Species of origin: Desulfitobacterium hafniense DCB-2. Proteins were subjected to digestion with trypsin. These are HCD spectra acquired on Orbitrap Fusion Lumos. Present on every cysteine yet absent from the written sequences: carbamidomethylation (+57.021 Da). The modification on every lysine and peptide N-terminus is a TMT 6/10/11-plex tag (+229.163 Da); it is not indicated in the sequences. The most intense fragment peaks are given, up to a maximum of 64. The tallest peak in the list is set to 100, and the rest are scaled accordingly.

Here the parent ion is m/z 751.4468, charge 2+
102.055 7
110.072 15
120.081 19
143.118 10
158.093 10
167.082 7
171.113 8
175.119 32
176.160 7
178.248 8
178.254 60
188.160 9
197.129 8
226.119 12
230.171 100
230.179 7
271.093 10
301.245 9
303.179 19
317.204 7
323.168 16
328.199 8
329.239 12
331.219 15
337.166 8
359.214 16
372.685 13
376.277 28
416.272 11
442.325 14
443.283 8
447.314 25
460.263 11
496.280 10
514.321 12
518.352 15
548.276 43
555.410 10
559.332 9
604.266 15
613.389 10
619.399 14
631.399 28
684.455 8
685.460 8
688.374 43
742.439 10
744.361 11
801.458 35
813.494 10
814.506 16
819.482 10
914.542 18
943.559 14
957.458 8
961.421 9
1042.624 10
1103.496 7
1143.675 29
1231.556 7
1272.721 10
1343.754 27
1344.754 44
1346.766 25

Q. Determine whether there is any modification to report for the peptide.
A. No reportable modification.

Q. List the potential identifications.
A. ETVELITAAGLR (confidence 0.99)

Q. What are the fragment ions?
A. [(175.119, "y(1)+"), (943.559, "y(9)+"), (1042.624, "y(10)+"), (1143.675, "y(11)+"), (359.214, "b(1)+"), (460.263, "b(2)+"), (559.332, "b(3)+"), (688.374, "b(4)+"), (801.458, "b(5)+"), (914.542, "b(6)+"), (158.093, "y(1)-NH3+"), (328.199, "y(3)-NH3+"), (331.219, "a(1)+"), (742.439, "prec-H2O++"), (102.055, "Imm-E"), (230.171, "cleaved tag")]

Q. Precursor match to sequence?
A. m/z (calc) = 751.4430; error = +5.1 ppm.

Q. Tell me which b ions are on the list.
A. b1, b2, b3, b4, b5 and b6.